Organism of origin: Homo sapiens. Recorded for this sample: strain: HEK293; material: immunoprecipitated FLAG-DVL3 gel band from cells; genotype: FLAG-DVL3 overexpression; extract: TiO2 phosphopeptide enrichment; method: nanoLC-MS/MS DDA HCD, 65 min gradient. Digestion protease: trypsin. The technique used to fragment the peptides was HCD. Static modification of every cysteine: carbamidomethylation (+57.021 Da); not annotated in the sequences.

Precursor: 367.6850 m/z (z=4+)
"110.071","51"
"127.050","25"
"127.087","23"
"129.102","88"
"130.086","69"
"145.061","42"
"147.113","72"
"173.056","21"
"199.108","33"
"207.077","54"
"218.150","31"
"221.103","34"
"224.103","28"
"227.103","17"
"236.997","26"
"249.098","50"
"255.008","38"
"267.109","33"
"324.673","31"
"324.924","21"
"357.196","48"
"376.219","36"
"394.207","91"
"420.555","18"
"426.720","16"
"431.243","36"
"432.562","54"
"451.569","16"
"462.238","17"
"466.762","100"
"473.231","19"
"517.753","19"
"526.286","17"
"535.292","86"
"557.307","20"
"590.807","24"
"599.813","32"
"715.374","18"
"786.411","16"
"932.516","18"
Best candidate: DGPEHATRLN(+0.98)GTAK
P(correct): 95%
PTMs: deamidation on N10; Elemental formula: C60H98N20O23; Theoretical neutral mass: 1466.7114 Da; Precursor error: -0.3 ppm; Share of listed intensity explained: 70%; From protein: Segment polarity protein dishevelled homolog DVL-3 (DVL3, Q92997); Observed mass: 1466.711 Da
Marked peaks:
imm. H: 110.071
y1-H2O: 129.102
y1-NH3: 130.086
a2: 145.061
y1: 147.113
b2: 173.056
internal PE-CO: 199.108
y2: 218.150
internal PE: 227.103
internal EH-H2O: 249.098
internal EH: 267.109
y12^4: 324.673
y12^4 M+1: 324.924
y10^3: 357.196
y4: 376.219
y8^2: 431.243
y12^3: 432.562
y13^3: 451.569
y9^2: 466.762
y5-H2O: 473.231
y10-H2O^2: 526.286
y10^2: 535.292
y11-H2O^2: 590.807
y11^2: 599.813
y9: 932.516